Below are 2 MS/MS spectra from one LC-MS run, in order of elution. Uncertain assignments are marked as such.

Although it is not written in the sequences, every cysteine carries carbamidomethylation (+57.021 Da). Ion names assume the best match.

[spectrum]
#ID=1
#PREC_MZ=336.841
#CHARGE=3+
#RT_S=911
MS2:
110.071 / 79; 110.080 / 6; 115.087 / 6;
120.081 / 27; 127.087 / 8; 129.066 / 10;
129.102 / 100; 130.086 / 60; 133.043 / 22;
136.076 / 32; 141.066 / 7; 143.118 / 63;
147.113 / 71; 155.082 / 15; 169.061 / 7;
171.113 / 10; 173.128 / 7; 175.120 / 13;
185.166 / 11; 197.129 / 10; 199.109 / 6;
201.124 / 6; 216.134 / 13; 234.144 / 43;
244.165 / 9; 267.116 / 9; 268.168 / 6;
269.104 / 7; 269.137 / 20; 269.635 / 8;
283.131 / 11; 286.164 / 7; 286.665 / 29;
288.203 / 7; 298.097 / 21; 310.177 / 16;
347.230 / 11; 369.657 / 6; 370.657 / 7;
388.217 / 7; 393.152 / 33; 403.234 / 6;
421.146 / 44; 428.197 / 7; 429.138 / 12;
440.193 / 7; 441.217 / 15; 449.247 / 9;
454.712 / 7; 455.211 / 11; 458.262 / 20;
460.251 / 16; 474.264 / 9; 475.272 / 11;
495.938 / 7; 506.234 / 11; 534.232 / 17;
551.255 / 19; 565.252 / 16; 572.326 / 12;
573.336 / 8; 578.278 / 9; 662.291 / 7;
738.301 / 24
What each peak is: nothing assigned
Best match: no peptide assigned

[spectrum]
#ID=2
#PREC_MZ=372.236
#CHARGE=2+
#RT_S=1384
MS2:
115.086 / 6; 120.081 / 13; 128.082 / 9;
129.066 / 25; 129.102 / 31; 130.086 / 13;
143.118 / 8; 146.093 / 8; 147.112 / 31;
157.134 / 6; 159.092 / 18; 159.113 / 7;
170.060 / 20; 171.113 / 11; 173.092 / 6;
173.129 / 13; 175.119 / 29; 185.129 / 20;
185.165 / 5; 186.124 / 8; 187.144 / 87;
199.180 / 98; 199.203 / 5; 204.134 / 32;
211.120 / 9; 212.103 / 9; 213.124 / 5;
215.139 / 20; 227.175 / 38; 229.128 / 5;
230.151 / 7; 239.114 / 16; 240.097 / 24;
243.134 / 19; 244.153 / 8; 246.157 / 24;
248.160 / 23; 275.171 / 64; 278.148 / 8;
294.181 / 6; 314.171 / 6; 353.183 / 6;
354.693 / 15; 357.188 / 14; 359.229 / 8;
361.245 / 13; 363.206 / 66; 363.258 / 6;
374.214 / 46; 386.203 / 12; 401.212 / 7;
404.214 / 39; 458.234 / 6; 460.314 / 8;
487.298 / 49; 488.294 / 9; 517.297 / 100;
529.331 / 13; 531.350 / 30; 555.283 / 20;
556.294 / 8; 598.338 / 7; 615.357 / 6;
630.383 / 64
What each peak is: y1 +K at 147.112, y2 +G at 204.134, y3 +A at 275.171, y4 +E at 404.214, y5 +I at 517.297, y6 +L at 630.383, b2 +IL at 227.175, y1-H2O at 129.102, y1-NH3 at 130.086, y2-H2O at 186.124, y4-H2O at 386.203, a2 at 199.180, int. IEA at 314.171
Best match: ILIEAGK, 0.95

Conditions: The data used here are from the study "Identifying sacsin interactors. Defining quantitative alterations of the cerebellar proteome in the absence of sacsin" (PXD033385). Organisms in this study: Homo sapiens and Mus musculus. The study asks what sacsin, the protein lost in the neurodegenerative ataxia ARSACS, does in neurons. Endogenous sacsin was immunoprecipitated from SH-SY5Y cells differentiated into neurons, with SACS knockout cells as the negative control, to find its interactors. Label-free proteomics compared cerebella of 5-month-old Sacs knockout and wild-type mice (3 each, each injected twice). Experimental condition: strain: C57BL/6; material: cerebellum; genotype: Sacs knockout; extract: whole tissue lysate (8 M urea); method: Orbitrap Exploris 480. The digestion used trypsin. Precursors were fragmented using HCD.